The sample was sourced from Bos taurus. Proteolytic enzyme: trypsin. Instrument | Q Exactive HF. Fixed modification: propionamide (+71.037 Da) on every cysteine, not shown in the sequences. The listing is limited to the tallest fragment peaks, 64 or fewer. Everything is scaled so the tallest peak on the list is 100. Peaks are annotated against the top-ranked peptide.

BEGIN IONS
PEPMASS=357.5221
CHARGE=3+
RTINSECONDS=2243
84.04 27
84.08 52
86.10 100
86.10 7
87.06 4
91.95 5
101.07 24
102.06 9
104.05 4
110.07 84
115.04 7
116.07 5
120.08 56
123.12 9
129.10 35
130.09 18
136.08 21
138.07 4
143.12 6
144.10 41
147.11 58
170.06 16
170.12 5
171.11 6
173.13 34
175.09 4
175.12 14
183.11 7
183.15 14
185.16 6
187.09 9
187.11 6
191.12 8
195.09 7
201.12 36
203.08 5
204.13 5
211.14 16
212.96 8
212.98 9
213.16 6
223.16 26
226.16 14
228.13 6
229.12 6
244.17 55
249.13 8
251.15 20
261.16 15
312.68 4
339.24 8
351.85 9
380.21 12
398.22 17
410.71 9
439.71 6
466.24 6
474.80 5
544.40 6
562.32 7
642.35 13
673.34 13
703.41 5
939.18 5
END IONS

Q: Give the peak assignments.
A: 147.11 = y1 +K, 204.13 = y2 +G, 261.16 = y3 +G, 410.71 = y7 2+, 251.15 = b2 +HI, 398.22 = b3 +F, 673.34 = b5 +FQ, 129.10 = y1-H2O, 130.09 = y1-NH3, 187.11 = y2-NH3, 380.21 = b3-H2O, 223.16 = a2, 351.85 = parent-NH3 3+, 195.09 = internal-HG, 84.04 = Q-NH3 immonium, 84.08 = K-NH3 immonium, 86.10 = L/I immonium, 101.07 = Q immonium, 110.07 = H immonium, 120.08 = F immonium

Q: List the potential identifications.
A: HIFFQHGGK
Confidence: near certain, 99%

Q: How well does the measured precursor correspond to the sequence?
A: Theoretical m/z = 357.5225, thus error = -1.2 ppm.

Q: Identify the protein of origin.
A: F-box only protein 6 (FBXO6, Q3SX24), residues 222 to 230.